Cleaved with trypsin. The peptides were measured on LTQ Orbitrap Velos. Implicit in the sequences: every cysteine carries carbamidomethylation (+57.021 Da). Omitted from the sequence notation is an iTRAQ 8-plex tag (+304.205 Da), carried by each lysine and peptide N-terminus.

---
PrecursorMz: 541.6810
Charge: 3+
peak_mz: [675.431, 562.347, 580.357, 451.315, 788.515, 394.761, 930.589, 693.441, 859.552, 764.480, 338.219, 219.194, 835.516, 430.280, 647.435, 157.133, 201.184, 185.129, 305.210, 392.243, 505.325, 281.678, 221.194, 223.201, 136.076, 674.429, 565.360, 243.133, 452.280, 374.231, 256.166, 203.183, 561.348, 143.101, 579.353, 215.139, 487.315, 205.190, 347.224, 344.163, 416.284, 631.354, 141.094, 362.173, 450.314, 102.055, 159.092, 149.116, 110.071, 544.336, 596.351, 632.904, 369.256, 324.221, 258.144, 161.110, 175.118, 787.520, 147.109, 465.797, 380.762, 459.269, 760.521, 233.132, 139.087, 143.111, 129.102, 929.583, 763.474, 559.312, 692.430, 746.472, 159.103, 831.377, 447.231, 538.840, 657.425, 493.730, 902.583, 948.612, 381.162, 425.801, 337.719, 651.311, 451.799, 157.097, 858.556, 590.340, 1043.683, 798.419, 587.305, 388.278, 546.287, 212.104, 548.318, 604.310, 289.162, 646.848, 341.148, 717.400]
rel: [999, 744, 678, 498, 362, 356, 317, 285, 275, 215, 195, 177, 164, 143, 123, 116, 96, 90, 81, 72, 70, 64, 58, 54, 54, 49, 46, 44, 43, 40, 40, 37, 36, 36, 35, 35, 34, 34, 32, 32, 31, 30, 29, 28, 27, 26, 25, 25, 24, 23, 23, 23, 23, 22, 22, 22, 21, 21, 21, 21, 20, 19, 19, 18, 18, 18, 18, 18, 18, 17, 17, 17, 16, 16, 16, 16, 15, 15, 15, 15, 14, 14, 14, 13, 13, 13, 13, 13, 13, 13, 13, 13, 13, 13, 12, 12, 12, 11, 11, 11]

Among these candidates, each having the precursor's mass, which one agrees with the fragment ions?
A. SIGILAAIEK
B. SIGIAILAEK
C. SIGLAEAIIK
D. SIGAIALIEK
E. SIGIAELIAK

SIGILAAIEK, listed as A.

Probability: 99%
Annotation: b(4) = 675.431, b(3) = 562.347, y(2) = 580.357, y(1) = 451.315, b(5) = 788.515, b(7) = 930.589, y(3) = 693.441, b(6) = 859.552, y(4) = 764.480, y(3)-H2O 2+ = 338.219, y(5) = 835.516, a(4) = 647.435, int LA-CO = 157.133, int LA = 185.129, tag ion = 305.210, b(1) = 392.243, b(2) = 505.325, y(2)-H2O 2+ = 281.678, int IE = 243.133, y(4)-NH3 2+ = 374.231, int LAA = 256.166, int IE-CO = 215.139, b(2)-H2O = 487.315, y(3) 2+ = 347.224, E immonium = 102.055, b(3)-H2O = 544.336, y(6)-H2O 2+ = 465.797, a(5) = 760.521, y(4)-H2O = 746.472, b(4)-H2O = 657.425, b(8) = 1043.683